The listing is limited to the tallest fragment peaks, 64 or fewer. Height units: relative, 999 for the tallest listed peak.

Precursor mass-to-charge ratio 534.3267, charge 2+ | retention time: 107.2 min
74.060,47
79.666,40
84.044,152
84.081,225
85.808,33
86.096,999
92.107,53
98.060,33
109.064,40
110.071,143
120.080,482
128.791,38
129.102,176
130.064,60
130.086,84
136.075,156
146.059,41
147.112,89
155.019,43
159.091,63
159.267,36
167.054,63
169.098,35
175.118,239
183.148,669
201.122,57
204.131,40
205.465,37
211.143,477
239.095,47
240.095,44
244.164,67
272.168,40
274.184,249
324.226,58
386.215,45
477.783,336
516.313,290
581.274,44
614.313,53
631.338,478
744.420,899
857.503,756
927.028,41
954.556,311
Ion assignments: y1 at 175.118; y2 at 274.184; y4 at 516.313; y5 at 631.338; y6 at 744.420; y7 at 857.503; y8 at 954.556; y8++ at 477.783; b2 at 211.143; b3 at 324.226; y5-NH3 at 614.313; a2 at 183.148; immonium E-H2O at 84.044; immonium L/I at 86.096
Best candidate: IPLLDIEVR
Conf.: 99%
Runners-up: none found
Modified residues: none; Precursor error: +0.2 ppm; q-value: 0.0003; Protein match: Choline transporter-like protein (MEDL_39731, A0A8S3TC62); Organism: Mytilus edulis; Measured neutral mass: 1066.639 Da

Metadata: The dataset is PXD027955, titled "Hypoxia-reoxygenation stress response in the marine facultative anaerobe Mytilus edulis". The sample was taken from Mytilus edulis. The sample: material: digestive gland mitochondria; extract: phosphoprotein enrichment; treatment: normoxic control. The digesting enzyme was trypsin. Tandem mass spectra were obtained on Q Exactive.